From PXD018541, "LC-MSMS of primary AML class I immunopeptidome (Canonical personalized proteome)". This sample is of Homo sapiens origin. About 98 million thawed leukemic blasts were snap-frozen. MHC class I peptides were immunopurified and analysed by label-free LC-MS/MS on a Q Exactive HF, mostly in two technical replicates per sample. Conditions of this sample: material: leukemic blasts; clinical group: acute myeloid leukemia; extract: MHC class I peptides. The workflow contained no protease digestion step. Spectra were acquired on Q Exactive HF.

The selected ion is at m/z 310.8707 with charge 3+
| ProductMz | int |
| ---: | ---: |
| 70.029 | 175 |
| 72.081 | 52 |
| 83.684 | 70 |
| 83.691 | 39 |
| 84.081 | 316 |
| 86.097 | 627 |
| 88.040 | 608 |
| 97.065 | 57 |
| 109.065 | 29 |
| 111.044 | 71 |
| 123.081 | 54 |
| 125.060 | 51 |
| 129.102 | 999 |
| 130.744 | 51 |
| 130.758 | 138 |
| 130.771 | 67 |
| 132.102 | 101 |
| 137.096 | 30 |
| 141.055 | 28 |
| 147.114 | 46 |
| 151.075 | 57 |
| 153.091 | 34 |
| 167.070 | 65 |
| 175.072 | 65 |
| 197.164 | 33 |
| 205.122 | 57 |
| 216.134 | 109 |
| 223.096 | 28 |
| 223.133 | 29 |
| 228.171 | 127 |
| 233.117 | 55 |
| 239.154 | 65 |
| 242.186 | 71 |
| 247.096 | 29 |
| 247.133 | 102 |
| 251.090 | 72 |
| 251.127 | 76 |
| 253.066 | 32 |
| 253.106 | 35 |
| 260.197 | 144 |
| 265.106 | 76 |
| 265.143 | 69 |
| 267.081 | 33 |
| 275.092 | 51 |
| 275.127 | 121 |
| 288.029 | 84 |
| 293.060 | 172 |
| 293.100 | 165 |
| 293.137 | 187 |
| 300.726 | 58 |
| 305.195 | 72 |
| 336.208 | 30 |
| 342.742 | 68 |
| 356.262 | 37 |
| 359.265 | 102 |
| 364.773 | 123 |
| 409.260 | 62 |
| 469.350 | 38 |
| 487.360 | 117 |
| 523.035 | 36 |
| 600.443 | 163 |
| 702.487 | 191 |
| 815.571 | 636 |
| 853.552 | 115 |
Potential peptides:
1) DSKLKVKL | 0.98
Modified residues: none
Precursor mass error: -0.7 ppm
Cleavages seen: 7 of 7
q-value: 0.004
Taxon: Homo sapiens
Residues the ladder does not order: none
Explained peaks:
y1	132.102
y2	260.197
y3	359.265
y4	487.360
y5	600.443
y5²⁺	300.726
y6²⁺	364.773
y7	815.571
b6²⁺	336.208
y2-H2O	242.186
y4-H2O	469.350
y6-NH3²⁺	356.262
a1	88.040
a2	175.072
prec-NH3³⁺	305.195
imm V	72.081
imm K-NH3	84.081
imm L/I	86.097